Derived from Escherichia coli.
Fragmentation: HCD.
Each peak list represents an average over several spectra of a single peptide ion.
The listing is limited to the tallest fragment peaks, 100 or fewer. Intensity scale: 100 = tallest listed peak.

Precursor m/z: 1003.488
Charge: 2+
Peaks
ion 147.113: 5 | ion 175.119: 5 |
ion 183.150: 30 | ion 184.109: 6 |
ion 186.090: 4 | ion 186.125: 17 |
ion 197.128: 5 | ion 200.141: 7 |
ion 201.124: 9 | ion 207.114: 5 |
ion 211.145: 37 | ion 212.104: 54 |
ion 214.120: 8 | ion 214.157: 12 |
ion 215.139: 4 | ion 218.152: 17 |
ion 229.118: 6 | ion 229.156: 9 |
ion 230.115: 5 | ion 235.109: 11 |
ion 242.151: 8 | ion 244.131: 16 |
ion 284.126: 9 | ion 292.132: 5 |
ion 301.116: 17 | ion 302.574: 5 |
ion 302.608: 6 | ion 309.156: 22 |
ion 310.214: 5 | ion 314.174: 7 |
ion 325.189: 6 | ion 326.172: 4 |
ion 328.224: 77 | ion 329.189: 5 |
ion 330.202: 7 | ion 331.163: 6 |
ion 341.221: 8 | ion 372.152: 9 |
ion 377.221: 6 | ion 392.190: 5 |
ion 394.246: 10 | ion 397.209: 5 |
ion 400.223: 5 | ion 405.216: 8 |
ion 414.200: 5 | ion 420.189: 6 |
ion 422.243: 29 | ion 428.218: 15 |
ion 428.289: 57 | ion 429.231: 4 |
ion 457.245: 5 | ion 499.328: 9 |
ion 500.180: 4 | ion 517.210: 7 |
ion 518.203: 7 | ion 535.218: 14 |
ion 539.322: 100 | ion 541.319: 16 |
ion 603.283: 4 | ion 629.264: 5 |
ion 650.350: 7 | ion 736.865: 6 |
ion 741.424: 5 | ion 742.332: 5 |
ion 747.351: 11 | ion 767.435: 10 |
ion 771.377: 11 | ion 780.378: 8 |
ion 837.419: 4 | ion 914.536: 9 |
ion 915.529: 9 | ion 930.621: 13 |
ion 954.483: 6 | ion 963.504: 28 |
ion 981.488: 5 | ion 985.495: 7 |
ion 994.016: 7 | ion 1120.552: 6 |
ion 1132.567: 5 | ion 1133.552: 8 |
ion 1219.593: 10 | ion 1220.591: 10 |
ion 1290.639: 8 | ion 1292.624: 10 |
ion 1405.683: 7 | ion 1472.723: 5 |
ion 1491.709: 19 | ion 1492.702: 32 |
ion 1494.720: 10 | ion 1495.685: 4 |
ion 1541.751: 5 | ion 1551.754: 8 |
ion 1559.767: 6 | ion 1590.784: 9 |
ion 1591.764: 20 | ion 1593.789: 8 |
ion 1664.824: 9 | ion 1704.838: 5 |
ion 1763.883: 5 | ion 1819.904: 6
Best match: GQDIVSNASCTTNCLAPLAK
Confidence: probable
PTMs: none; Theoretical neutral mass: 2004.9609 Da; Share of listed intensity explained: 11%; Protein match: Glyceraldehyde-3-phosphate dehydrogenase A (gapA, P0A9B2); Protein positions: 141-160
Fragment assignments: 147.113 = y(1)+, 186.090 = b(2)+, 200.141 = y(2)-H2O+, 201.124 = y(2)-NH3+, 218.152 = y(2)+, 301.116 = b(3)+, 414.200 = b(4)+, 428.289 = y(4)+, 499.328 = y(5)+